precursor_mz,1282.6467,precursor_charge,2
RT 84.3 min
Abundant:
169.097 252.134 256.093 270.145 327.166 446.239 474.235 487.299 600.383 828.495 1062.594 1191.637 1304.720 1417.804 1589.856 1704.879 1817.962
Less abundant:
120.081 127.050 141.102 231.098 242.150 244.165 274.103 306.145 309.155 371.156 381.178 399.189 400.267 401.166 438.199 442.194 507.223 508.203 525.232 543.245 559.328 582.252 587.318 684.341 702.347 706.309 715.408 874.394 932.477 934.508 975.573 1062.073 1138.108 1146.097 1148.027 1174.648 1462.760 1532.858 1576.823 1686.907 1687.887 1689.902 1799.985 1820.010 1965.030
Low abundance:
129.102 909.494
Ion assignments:
ion	m/z
y2 +PK	244.165
y3 +R	400.267
y4 +S	487.299
y5 +I	600.383
y6 +D	715.408
y7 +L	828.495
y9 +SF	1062.594
y10 +E	1191.637
y11 +I	1304.720
y12 +L	1417.804
y14 +GD	1589.856
y15 +D	1704.879
y16 +I	1817.962
y16++	909.494
y17 +F	1965.030
y21++	1146.097
b2 +[Carbamyl]-TE	274.103
b3 +P	371.156
b4 +A	442.194
b5 +T	543.245
y1-H2O	129.102
b2-H2O	256.093
b5-H2O	525.232
b6-H2O	582.252
internal PA-CO	141.102
internal PA	169.097
internal PAT-H2O	252.134
internal PAT	270.145
internal TGF	306.145
internal PATG	327.166
internal EPAT	399.189
internal IDGD	401.166
internal PATGF	474.235
internal PATGFI	587.318
imm. F	120.081
Assignment: [Carbamyl]-TEPATGFIDGDLIESFLDISRPK
Confidence: confident, 99%
Other candidates: none close
Mods: carbamylation on the N-terminus | Chemical formula: C114H178N28O39 | Calculated mass: 2563.2806 Da | Precursor mass error: -0.7 ppm | Backbone bonds with an ion: 18 of 22 | Protein: DNA damage-binding protein 1 (DDB1, Q16531) | Species: Homo sapiens | Measured neutral mass: 2563.279 Da | Order not fixed by the main ion series: T1-E2, G10-D11, S15-F16, P22-K23

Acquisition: The sample analysed here came from Homo sapiens. Conditions of this sample: clinical group: histologically normal; time: adult; material: monocytes; extract: basic reversed-phase peptide fractionation; method: basic reversed-phase fractionation, LTQ Orbitrap Elite; fraction: 02. Digest: trypsin. The fragmentation method was HCD.